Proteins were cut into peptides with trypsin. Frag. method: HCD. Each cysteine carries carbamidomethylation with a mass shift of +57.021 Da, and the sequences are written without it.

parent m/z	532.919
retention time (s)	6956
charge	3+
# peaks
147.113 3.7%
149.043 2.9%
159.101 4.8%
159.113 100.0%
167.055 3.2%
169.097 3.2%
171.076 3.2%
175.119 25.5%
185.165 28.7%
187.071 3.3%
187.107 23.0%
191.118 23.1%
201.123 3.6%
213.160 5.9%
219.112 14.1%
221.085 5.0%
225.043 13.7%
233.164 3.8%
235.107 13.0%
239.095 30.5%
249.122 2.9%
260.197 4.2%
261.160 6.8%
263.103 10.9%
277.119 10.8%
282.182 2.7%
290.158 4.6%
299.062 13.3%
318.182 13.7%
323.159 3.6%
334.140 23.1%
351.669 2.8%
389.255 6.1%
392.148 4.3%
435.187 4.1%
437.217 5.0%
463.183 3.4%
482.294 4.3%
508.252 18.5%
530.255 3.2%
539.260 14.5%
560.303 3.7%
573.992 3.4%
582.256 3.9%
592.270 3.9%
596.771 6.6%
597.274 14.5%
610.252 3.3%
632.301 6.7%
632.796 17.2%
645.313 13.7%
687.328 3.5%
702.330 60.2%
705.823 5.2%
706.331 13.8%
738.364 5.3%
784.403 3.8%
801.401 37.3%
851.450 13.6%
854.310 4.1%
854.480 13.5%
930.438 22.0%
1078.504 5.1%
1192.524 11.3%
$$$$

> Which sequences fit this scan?
SVFADFEVGHAFDR
ID confidence: 99%

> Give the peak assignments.
159.113 is a2; 169.097 is b2-H2O; 175.119 is y1; 187.071 is AD internal; 187.107 is b2; 219.112 is y3(2+); 235.107 is DF-CO internal; 249.122 is FE-CO internal; 263.103 is DF internal; 277.119 is FE internal; 318.182 is VFA internal; 323.159 is y5(2+); 334.140 is FAD internal; 351.669 is y6(2+); 392.148 is DFE internal; 437.217 is y3; 463.183 is ADFE internal; 508.252 is y4; 530.255 is y9-H2O(2+); 539.260 is y9(2+); 596.771 is y10(2+); 632.301 is y11(2+); 645.313 is y5; 702.330 is y6; 705.823 is y12(2+); 801.401 is y7; 930.438 is y8; 1192.524 is y10

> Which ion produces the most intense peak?
The signal at m/z 159.113 is annotated a2: the first 2 residues (SV), charge 1+, minus CO.

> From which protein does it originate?
Uncharacterized protein (Bd1662, Q6MMG9, Bdellovibrio bacteriovorus), residues 274 to 287.

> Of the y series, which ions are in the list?
y1, y3, y4, y5, y6, y7, y8, y9, y10, y11 and y12.